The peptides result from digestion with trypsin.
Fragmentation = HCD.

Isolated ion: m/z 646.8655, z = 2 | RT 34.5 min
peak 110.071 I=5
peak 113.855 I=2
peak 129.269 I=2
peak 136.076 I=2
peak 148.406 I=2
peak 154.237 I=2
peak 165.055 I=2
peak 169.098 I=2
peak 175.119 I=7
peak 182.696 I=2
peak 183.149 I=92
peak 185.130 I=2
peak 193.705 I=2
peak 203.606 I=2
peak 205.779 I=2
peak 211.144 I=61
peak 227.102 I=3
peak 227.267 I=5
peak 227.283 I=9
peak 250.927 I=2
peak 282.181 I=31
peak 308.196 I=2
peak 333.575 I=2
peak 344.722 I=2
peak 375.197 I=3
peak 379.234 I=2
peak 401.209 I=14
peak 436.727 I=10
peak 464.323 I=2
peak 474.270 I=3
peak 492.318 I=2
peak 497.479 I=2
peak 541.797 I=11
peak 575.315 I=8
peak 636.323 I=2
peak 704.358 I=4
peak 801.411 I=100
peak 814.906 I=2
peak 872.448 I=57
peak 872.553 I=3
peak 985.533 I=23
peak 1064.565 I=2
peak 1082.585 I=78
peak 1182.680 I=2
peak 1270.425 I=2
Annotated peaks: 175.119 -> y1, 375.197 -> y3, 474.270 -> y4, 575.315 -> y5, 704.358 -> y6, 801.411 -> y7, 401.209 -> y7^2+, 872.448 -> y8, 436.727 -> y8^2+, 985.533 -> y9, 1082.585 -> y10, 541.797 -> y10^2+, 211.144 -> b2, 308.196 -> b3, 492.318 -> b5, 1064.565 -> y10-H2O, 183.149 -> a2, 464.323 -> a5, 169.098 -> internal-AP, 185.130 -> internal-LA, 227.102 -> internal-PE, 282.181 -> internal-PLA, 379.234 -> internal-PLAP
Best match: PIPLAPETVAER
Assignment confidence: confident, 99%
Elemental formula: C58H97N15O18
Calculated mass: 1291.7136 Da
Share of listed intensity explained: 90%
Bond coverage: 9 of 11
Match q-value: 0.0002
Neutral mass: 1291.716 Da